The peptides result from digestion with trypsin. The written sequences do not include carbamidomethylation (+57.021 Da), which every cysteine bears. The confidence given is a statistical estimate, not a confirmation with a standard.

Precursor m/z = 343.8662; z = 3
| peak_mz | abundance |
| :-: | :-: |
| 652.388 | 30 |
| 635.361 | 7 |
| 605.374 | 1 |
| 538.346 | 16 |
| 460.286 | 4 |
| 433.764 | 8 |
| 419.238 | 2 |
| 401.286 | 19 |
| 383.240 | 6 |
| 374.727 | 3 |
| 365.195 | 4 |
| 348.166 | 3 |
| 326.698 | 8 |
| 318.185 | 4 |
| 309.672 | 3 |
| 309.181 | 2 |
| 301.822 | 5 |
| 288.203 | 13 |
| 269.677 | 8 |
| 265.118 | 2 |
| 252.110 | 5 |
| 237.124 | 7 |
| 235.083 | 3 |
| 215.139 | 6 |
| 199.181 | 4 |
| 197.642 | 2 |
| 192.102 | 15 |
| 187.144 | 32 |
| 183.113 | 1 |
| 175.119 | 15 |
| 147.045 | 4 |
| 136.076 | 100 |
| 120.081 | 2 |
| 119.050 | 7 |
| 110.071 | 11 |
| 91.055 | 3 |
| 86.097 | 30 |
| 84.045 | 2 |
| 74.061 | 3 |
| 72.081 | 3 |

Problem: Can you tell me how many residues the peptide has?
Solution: It has 8 residues.

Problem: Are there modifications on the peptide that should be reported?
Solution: No modification to report.

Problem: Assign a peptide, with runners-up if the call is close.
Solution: YTLNHIIR
Match confidence: near certain
Other candidates: none

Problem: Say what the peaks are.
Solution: immonium T = 74.061, immonium L/I = 86.097, immonium H = 110.071, immonium Y = 136.076, y1 = 175.119, internal TL-CO = 187.144, internal TL = 215.139, a2 = 237.124, internal NH = 252.110, b2 = 265.118, y4^2 = 269.677, y2 = 288.203, y5-NH3^2 = 318.185, y5^2 = 326.698, internal LNH = 365.195, y6-NH3^2 = 374.727, y6^2 = 383.240, y3 = 401.286, b7-H2O^2 = 419.238, y7^2 = 433.764, y4 = 538.346, y5-NH3 = 635.361, y5 = 652.388

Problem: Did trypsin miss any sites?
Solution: Count: 0.

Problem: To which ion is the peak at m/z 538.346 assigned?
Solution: m/z 538.346 represents y4, namely the last 4 residues (HIIR), charge 1+.

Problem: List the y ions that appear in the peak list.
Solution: y1, y2, y3, y4, y5, y6 and y7.